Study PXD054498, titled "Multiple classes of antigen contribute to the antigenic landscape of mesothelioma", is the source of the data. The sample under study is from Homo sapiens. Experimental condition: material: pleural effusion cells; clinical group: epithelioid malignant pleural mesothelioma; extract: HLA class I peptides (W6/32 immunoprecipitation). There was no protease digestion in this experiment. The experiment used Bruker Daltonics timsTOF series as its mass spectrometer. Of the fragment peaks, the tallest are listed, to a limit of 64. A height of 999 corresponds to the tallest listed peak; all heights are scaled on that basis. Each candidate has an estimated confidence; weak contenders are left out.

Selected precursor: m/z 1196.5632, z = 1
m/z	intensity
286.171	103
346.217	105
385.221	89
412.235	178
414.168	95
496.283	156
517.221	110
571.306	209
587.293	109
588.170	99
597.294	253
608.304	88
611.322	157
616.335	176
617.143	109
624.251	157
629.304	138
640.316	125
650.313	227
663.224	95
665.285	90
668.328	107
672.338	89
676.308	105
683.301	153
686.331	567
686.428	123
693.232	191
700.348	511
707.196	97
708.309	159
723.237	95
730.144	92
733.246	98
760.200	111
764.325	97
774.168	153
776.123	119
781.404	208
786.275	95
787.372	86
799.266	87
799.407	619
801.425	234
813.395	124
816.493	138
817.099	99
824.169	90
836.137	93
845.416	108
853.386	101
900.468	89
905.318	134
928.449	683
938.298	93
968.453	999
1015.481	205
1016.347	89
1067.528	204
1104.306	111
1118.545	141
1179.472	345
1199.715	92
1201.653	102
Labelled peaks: y6 (683.301), y9 (968.453), y10 (1067.528), b7 (686.331), b8 (799.407), b9 (928.449), b10 (1015.481), y6-18 (665.285), y8-18 (853.386), b6-18 (597.294), b7-18 (668.328), b8-18 (781.404), a9 (900.468), internal TAL (286.171), internal PSTTAL (571.306)
Likeliest peptide: EVPSTTALESY, probability 99%
PTMs: none
Chemical formula: C52H81N11O21
Precursor mass error: -4.1 ppm
Bonds covered: 7 of 10
Organism: Homo sapiens
Order not shown by the fragments: P3-T5, T6-A7